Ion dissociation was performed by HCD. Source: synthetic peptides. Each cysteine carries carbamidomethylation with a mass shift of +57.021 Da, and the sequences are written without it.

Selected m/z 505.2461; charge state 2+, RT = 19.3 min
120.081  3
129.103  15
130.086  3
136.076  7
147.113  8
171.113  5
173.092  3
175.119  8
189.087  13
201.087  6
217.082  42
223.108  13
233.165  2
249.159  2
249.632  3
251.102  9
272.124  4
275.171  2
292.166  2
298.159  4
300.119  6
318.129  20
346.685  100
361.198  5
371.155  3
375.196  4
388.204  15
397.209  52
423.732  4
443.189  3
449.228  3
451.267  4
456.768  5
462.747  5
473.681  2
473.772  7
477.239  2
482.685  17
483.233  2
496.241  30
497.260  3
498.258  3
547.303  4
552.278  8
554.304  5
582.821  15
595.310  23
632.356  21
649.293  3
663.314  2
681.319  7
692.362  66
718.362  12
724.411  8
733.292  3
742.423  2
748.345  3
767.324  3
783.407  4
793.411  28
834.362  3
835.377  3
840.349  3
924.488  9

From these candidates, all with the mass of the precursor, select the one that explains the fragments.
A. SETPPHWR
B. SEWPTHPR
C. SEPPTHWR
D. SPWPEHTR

Chosen: A (SETPPHWR).

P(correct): 99%
Interpreted peaks: 346.685 = y5 2+, 692.362 = y5, 397.209 = y6 2+, 217.082 = b2, 496.241 = precursor-H2O 2+, 793.411 = y6, 595.310 = y4, 318.129 = b3, 388.204 = y6-H2O 2+, 189.087 = a2, 175.119 = y1, 300.119 = b3-H2O, 361.198 = y2, 298.159 = y4 2+, 835.377 = b7, 498.258 = y3, 649.293 = b6